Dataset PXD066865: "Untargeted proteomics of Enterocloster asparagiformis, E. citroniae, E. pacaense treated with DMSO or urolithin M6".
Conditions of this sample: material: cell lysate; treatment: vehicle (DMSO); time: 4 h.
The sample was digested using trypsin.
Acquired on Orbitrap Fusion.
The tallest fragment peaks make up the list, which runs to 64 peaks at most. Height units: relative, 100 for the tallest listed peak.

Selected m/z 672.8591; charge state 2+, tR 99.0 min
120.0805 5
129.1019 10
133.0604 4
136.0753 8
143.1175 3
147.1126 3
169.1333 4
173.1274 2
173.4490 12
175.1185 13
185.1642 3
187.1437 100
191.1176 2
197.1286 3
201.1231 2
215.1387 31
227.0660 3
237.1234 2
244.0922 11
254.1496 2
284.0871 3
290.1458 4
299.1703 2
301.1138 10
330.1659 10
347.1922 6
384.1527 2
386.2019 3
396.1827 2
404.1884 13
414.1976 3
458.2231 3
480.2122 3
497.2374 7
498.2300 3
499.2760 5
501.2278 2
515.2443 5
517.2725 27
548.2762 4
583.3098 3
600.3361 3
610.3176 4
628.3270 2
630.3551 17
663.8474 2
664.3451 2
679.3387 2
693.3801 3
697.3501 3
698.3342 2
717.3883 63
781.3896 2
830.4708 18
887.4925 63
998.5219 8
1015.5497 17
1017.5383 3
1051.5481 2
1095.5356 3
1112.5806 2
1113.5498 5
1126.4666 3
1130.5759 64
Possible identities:
  TIDQGLSILNDR - high
Elemental formula: C56H97N17O21 | Theoretical neutral mass: 1343.7045 Da | Backbone bonds with an ion: 10 of 11 | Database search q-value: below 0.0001 | Source protein: Alanine--tRNA ligase (alaS, C0D0N9) | Precursor neutral mass: 1343.704 Da
What each peak is:
* 173.1274 = int(LS-CO)
* 175.1185 = y1
* 187.1437 = a2
* 197.1286 = b2-H2O
* 201.1231 = int(LS)
* 215.1387 = b2
* 244.0922 = int(DQ)
* 290.1458 = y2
* 299.1703 = int(QGL)
* 301.1138 = int(DQG)
* 330.1659 = b3
* 386.2019 = int(QGLS)
* 404.1884 = y3
* 414.1976 = int(IDQG)
* 458.2231 = b4
* 497.2374 = b5-H2O
* 499.2760 = y9-H2O^2+
* 515.2443 = b5
* 517.2725 = y4
* 600.3361 = a6
* 610.3176 = b6-H2O
* 628.3270 = b6
* 630.3551 = y5
* 663.8474 = p-H2O^2+
* 664.3451 = p-NH3^2+
* 697.3501 = b7-H2O
* 698.3342 = b7-NH3
* 717.3883 = y6
* 830.4708 = y7
* 887.4925 = y8
* 998.5219 = y9-NH3
* 1015.5497 = y9
* 1113.5498 = y10-NH3
* 1130.5759 = y10